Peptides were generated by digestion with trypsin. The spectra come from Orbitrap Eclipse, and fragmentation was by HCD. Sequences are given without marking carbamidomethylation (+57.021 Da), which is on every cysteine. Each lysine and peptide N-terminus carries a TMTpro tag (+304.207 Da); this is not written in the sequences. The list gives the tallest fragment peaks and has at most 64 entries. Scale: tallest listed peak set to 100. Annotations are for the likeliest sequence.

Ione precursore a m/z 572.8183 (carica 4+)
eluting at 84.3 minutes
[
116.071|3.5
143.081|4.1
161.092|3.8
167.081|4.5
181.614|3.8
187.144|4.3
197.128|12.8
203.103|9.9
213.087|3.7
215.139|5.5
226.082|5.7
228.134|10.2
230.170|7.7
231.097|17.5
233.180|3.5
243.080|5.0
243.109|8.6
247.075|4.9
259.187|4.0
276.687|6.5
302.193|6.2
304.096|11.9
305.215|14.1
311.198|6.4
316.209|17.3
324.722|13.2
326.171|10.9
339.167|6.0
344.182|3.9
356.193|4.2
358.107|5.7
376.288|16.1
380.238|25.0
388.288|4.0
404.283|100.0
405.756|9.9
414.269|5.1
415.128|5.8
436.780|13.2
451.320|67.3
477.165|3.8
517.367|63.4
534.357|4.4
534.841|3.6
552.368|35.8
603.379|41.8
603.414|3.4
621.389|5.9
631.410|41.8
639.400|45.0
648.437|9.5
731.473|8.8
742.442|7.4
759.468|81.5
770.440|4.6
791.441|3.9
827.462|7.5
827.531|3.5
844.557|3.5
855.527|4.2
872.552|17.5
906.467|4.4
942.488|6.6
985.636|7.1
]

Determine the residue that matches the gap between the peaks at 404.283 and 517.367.
The separation is 113.084, consistent with leucine or isoleucine (L/I) at residue mass 113.084.

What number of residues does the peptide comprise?
The peptide is 15 residues long.

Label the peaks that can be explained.
internal LT-CO 187.144, internal LT-H2O 197.128, internal TE-CO 203.103, internal TE-H2O 213.087, internal LT 215.139, internal IN 228.134, internal TE 231.097, internal NQ 243.109, internal MD 247.075, y2++ 276.687, internal MDG 304.096, whole tag 305.215, y3-H2O++ 311.198, internal LTE-H2O 326.171, internal LTE 344.182, internal INQ 356.193, a1 376.288, b1 404.283, y1 451.320, internal TEMD 477.165, b2 517.367, y2-H2O 534.357, y2 552.368, a3 603.414, y3-H2O 621.389, b3 631.410, y3 639.400, a4 731.473, b4-NH3 742.442, b4 759.468, y4 770.440, y5 827.462, a5 844.557, b5-NH3 855.527, b5 872.552, y6 942.488, b6 985.636

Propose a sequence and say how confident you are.
VINQILTEMDGMSTK
Assignment confidence: 99%

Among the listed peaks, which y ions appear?
y1, y2, y3, y4, y5 and y6.